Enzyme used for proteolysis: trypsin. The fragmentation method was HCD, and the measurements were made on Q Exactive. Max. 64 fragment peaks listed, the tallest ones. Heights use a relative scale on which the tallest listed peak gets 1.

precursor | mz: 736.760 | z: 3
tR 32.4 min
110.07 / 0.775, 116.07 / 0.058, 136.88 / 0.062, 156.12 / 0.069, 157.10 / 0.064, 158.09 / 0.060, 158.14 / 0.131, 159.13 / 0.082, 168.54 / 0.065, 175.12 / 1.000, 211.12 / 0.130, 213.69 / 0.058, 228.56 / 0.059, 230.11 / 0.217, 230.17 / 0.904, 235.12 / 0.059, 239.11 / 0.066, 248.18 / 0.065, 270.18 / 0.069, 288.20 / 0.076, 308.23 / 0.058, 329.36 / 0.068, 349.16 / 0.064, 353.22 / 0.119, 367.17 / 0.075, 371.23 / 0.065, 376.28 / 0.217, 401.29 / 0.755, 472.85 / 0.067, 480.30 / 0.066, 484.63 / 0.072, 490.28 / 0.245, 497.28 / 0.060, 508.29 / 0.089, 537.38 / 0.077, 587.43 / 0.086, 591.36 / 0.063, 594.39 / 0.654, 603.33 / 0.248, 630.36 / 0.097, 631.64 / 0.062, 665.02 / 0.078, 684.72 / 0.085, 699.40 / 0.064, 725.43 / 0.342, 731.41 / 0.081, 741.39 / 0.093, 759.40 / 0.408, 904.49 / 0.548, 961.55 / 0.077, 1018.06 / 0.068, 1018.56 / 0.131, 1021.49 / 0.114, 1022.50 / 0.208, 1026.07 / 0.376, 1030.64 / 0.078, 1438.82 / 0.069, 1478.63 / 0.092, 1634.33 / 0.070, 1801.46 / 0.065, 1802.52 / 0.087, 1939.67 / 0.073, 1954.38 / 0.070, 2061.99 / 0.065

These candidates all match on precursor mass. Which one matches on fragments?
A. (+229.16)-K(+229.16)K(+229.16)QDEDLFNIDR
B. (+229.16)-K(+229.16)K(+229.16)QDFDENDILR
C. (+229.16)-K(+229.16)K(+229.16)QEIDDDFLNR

B. Compare the matched b and y ions: 5 for A, 11 for B and 3 for C.

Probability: 99%
Fragment matches: 175.12: y1; 288.20: y2; 401.29: y3; 630.36: y5; 759.40: y6; 1021.49: y8; 587.43: b1; 472.85: b2^2; 594.39: b4^2; 725.43: b6^2; 904.49: b9^2; 158.09: y1-NH3; 741.39: y6-H2O; 230.17: cleaved tag